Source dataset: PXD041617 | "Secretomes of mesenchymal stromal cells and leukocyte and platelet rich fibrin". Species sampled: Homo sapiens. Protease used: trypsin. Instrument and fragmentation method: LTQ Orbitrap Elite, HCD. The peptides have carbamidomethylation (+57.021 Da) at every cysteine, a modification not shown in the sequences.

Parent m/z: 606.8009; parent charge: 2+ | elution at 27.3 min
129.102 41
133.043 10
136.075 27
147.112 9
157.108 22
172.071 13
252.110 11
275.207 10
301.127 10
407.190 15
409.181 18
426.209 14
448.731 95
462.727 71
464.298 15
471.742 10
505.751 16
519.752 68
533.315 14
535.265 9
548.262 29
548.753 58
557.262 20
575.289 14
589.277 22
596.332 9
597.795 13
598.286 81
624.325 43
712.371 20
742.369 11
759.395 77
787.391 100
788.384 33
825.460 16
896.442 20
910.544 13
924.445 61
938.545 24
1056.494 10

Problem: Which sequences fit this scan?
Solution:
1) RPPLCYHNGV (prob. 99%)

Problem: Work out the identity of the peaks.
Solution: 133.043 is imm(C(cam)); 136.075 is imm(Y); 172.071 is internal NG; 252.110 is internal HN; 301.127 is internal YH; 409.181 is y4-NH3+; 426.209 is y4+; 462.727 is b7++; 464.298 is b4+; 519.752 is b8++; 548.262 is b9++; 589.277 is y5+; 596.332 is a5+; 597.795 is precursor-H2O++; 598.286 is precursor-NH3++; 624.325 is b5+; 759.395 is a6+; 787.391 is b6+; 924.445 is b7+; 1056.494 is y9+